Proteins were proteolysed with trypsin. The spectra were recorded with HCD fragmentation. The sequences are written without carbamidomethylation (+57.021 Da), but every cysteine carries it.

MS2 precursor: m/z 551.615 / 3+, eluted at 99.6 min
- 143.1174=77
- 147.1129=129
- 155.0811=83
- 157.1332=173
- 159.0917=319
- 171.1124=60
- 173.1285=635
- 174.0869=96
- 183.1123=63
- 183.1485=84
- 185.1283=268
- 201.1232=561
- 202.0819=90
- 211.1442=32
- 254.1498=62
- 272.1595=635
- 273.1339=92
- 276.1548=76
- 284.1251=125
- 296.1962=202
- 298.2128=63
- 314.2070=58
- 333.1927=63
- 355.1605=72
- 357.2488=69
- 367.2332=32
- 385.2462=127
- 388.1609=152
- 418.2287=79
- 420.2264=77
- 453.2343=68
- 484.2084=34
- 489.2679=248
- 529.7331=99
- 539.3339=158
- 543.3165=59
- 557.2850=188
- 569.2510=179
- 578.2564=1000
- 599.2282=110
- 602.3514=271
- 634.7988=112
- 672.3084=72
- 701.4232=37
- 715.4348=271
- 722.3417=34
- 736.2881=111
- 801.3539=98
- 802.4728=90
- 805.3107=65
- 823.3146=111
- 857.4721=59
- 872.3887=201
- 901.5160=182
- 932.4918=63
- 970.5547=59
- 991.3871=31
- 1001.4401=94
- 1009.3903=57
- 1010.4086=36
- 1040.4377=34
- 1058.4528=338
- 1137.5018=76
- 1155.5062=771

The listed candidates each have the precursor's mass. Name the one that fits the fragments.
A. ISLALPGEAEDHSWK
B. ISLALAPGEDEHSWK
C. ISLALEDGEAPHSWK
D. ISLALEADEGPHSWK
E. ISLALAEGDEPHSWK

Candidate A. b and y ions matched: 16 for A, 11 for B, 10 for C, 10 for D and 10 for E.

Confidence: firm, 99%
Fragment matches: 147.1129 (y1), 155.0811 (int PG), 157.1332 (int LA-CO), 159.0917 (immonium W), 173.1285 (a2), 183.1123 (b2-H2O), 183.1485 (int LP-CO), 185.1283 (int LA), 201.1232 (b2), 211.1442 (int LP), 254.1498 (int SLA-H2O), 272.1595 (int SLA), 284.1251 (int PGE), 296.1962 (b3-H2O), 298.2128 (int LAL), 314.2070 (b3), 333.1927 (y2), 355.1605 (int PGEA), 357.2488 (a4), 367.2332 (b4-H2O), 385.2462 (b4), 420.2264 (y3), 529.7331 (y9 2+), 557.2850 (y4), 569.2510 (y10-H2O 2+), 578.2564 (y10 2+), 599.2282 (int PGEAED), 634.7988 (y11 2+), 672.3084 (y5), 801.3539 (y6), 872.3887 (y7), 1001.4401 (y8), 1040.4377 (y9-H2O), 1058.4528 (y9), 1137.5018 (y10-H2O), 1155.5062 (y10)
Likely also present: NSWLLAAAEK [z=2] - 202.0819 (b2), 276.1548 (y2), 388.1609 (b3), 418.2287 (y4), 489.2679 (y5), 602.3514 (y6), 715.4348 (y7), 901.5160 (y8)